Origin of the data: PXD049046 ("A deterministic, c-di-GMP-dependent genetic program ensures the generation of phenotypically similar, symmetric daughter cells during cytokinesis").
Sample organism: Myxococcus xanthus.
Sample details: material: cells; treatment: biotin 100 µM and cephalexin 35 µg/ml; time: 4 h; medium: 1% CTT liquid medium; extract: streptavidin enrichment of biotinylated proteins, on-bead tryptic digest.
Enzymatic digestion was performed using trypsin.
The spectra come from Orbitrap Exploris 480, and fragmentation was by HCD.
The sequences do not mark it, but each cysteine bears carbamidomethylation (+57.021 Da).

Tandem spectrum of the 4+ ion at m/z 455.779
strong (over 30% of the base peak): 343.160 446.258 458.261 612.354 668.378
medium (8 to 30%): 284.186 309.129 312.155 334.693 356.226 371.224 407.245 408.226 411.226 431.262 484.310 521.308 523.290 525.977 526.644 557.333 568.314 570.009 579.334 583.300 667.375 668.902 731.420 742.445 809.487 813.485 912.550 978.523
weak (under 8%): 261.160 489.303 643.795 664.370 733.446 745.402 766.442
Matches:
1. LLEKLPDVVAGKVPDVK [99%]
PTMs: none | Formula: C84H146N20O24 | Intensity explained: 44% | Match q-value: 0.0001 | Neutral mass: 1819.087 Da
Interpreted peaks: y4 at 458.261, y5 at 557.333, y7 at 742.445, y8 at 813.485, y8²⁺ at 407.245, y9 at 912.550, y12²⁺ at 612.354, y13²⁺ at 668.902, y13³⁺ at 446.258, b4 at 484.310, b7 at 809.487, internal PDV at 312.155, internal VAGK at 356.226, internal PDVV at 411.226